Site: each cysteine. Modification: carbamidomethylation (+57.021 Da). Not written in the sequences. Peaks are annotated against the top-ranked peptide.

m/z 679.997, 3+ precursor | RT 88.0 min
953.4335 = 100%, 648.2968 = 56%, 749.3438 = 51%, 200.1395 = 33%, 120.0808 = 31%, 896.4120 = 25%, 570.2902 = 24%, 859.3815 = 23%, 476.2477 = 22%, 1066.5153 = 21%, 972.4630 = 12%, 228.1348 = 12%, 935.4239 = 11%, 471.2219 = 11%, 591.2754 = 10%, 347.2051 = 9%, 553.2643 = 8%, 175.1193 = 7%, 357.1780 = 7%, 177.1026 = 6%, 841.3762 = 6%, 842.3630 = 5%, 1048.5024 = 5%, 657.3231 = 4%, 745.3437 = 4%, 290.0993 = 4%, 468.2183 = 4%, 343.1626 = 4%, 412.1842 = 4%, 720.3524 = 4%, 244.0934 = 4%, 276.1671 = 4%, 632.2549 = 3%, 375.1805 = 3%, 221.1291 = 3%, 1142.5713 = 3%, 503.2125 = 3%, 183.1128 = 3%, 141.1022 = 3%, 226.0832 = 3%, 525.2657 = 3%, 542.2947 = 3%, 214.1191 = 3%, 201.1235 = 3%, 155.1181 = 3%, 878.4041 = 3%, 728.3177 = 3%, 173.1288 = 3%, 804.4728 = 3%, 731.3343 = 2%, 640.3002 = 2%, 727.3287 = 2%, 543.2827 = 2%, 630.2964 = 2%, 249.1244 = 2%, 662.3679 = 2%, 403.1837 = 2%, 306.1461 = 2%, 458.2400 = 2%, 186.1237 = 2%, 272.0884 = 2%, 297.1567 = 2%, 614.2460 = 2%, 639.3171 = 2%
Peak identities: 175.1193 y1 +R, 276.1671 y2 +T, 347.2051 y3 +A, 476.2477 y4 +E, 591.2754 y5 +D, 648.2968 y6 +G, 749.3438 y7 +T, 896.4120 y8 +F, 953.4335 y9 +G, 1066.5153 y10 +L, 228.1348 b2 +NI, 357.1780 b3 +E, 471.2219 b4 +N, 570.2902 b5 +V, 657.3231 b6 +S, 859.3815 b8 +SD, 972.4630 b9 +I, 1142.5713 b11 +LG, 458.2400 y4-H2O, 731.3343 y7-H2O, 878.4041 y8-H2O, 935.4239 y9-H2O, 468.2183 y9-H2O²⁺, 1048.5024 y10-H2O, 553.2643 b5-NH3, 639.3171 b6-H2O, 640.3002 b6-NH3, 727.3287 b7-NH3, 841.3762 b8-H2O, 842.3630 b8-NH3, 200.1395 a2, 542.2947 a5, 186.1237 internal NV-CO, 214.1191 internal NV, 221.1291 internal FT-CO, 226.0832 internal EN-H2O, 244.0934 internal EN, 249.1244 internal FT, 272.0884 internal SSD-H2O, 290.0993 internal SSD, 306.1461 internal GFT, 343.1626 internal ENV, 403.1837 internal SSDI, 120.0808 imm F
Match: NIENVSSDILGFTGDEATR (99%)
Monoisotopic mass: 2036.9651 Da; Matched intensity: 90%; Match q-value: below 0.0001; Species: Pisum sativum; Residues whose order the peaks leave open: N1-I2, S7-D8

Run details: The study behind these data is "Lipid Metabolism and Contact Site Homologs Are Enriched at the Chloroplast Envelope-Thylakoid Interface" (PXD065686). Sample organism: Lathyrus oleraceus. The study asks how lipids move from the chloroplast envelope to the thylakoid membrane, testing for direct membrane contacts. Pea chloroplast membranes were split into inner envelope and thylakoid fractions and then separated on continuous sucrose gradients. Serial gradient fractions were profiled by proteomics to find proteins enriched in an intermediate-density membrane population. Sample details: material: chloroplast membrane fraction; extract: sucrose gradient membrane fraction, in-gel tryptic digest. Peptides were generated by digestion with trypsin. The instrument in this experiment was Orbitrap Eclipse.